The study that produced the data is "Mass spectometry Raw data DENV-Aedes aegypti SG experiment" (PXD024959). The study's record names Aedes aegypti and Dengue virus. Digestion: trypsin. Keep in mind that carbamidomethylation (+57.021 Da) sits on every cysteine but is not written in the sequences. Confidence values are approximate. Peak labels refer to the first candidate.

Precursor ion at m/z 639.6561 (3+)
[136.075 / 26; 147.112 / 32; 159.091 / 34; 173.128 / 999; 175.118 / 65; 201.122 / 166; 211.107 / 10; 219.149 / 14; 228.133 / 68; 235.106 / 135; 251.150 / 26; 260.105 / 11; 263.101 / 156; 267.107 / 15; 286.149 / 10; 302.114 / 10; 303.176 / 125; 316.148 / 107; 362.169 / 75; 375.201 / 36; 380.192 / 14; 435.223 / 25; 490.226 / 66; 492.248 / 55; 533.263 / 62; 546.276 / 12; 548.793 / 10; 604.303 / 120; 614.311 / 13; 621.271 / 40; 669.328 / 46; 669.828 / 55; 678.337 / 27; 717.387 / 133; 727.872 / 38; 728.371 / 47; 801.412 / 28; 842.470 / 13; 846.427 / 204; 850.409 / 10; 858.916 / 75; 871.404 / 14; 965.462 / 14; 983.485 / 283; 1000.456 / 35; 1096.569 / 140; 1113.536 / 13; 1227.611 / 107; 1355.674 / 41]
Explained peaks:
* 173.128 = a2
* 175.118 = y1
* 201.122 = b2
* 228.133 = int(VQ)
* 235.106 = int(DF-CO)
* 251.150 = int(LH)
* 260.105 = int(QM)
* 263.101 = int(DF)
* 267.107 = int(HE)
* 286.149 = y2-NH3
* 303.176 = y2
* 316.148 = b3
* 362.169 = int(DFV)
* 375.201 = int(FVQ)
* 380.192 = int(LHE)
* 490.226 = int(DFVQ)
* 492.248 = y8²⁺
* 533.263 = y4
* 548.793 = y9²⁺
* 604.303 = y5
* 614.311 = y10²⁺
* 669.328 = y11-H2O²⁺
* 669.828 = y11-NH3²⁺
* 678.337 = y11²⁺
* 717.387 = y6
* 727.872 = y12²⁺
* 728.371 = y12²⁺ M+1
* 801.412 = y13²⁺
* 846.427 = y7
* 850.409 = y14-NH3²⁺
* 858.916 = y14²⁺
* 983.485 = y8
* 1096.569 = y9
* 1227.611 = y10
* 1355.674 = y11
Best match: SIDFVQMLHEIATEQR
Confidence: near certain
Elemental formula: C83H133N23O27S
Calculated mass: 1915.9462 Da
Precursor error: +0.1 ppm
Matched intensity: 92%
Precursor neutral mass: 1915.946 Da